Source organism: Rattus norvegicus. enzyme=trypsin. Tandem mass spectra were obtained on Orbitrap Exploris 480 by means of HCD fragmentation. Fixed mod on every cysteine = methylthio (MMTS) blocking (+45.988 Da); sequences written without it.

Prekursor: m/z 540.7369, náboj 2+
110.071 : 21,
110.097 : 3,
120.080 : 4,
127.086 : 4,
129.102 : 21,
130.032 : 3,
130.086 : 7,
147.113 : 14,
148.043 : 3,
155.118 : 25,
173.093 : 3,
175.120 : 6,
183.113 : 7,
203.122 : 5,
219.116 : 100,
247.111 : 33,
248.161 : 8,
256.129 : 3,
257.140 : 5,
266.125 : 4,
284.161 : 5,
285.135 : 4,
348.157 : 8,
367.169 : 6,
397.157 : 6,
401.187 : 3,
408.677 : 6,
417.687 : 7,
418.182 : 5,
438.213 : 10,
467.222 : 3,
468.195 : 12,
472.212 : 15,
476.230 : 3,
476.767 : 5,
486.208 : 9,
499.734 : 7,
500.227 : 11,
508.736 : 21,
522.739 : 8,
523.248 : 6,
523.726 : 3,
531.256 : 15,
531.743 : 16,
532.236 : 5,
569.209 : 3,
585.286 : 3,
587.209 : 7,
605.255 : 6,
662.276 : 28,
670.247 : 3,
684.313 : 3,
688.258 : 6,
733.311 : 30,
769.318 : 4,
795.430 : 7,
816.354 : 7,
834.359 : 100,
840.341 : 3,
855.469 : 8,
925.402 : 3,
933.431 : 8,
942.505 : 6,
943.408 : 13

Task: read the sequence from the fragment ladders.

The 2+ precursor at m/z 540.7369 corresponds to a neutral mass of 1079.459 Da.

y series, read from the C-terminus, starting from water plus a proton (19.018):
y1 147.113: +128.095 = K
y2 248.161: +101.048 = T
y3 397.157: +148.996 = C(+45.99)
y4 468.195: +71.038 = A
y5 605.255: +137.060 = H
y6 662.276: +57.021 = G
y7 733.311: +71.035 = A
y8 834.359: +101.048 = T
y9 933.431: +99.072 = V
Gap from the last y ion to MH+: 147.04 = M(+15.99)

From a start of one proton (1.007), the b ions read from the N-terminal end:
b2 247.111: +246.104 = possibly M(+15.99) + V
b3 348.157: +101.046 = T
b? 684.313: +336.156 = a gap, left open
Last b ion to MH+ minus water: 378.14 = a gap, left open

It matches M[+15.9949]VTAGHACTK, which is 1079.456 Da by calculation.

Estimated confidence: secure
Assigned peaks: 147.113: y1 | 248.161: y2 | 397.157: y3 | 468.195: y4 | 605.255: y5 | 662.276: y6 | 733.311: y7 | 834.359: y8 | 417.687: y8²⁺ | 933.431: y9 | 467.222: y9²⁺ | 247.111: b2 | 348.157: b3 | 684.313: b7 | 129.102: y1-H2O | 130.086: y1-NH3 | 816.354: y8-H2O | 408.677: y8-H2O²⁺ | 183.113: b2-CH4SO | 284.161: b3-CH4SO | 401.187: b4-H2O | 219.116: a2 | 508.736: precursor-CH4SO²⁺ | 173.093: internal TA | 266.125: internal AGH | 110.071: immonium H